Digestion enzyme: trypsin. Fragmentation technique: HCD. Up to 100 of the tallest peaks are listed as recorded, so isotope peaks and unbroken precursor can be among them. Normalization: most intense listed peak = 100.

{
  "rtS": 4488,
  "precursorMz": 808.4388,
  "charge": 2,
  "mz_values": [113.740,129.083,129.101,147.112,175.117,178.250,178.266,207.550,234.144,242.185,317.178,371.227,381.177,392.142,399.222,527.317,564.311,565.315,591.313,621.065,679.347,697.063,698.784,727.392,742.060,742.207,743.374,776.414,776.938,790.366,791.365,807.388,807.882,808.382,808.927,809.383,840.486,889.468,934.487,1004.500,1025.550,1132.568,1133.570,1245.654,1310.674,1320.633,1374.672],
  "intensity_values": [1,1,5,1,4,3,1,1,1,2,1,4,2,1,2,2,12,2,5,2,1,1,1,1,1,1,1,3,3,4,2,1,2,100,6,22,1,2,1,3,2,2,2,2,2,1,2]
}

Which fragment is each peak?
129.101 = y1-H2O | 147.112 = y1 | 234.144 = y2 | 242.185 = b2 | 317.178 = y3-CH4SO | 371.227 = b3 | 381.177 = y3 | 527.317 = y5-CH4SO | 591.313 = y5 | 679.347 = y12-NH3 2+ | 727.392 = b6 | 743.374 = y13-NH3 2+ | 840.486 = b7 | 889.468 = y8 | 1004.500 = y9 | 1025.550 = b9 | 1132.568 = y10 | 1133.570 = y10 13C | 1245.654 = y11 | 1374.672 = y12

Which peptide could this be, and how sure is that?
LKELQDIANPIM(+15.99)SK (99%)

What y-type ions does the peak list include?
y1, y2, y3, y5, y8, y9, y10, y11 and y12.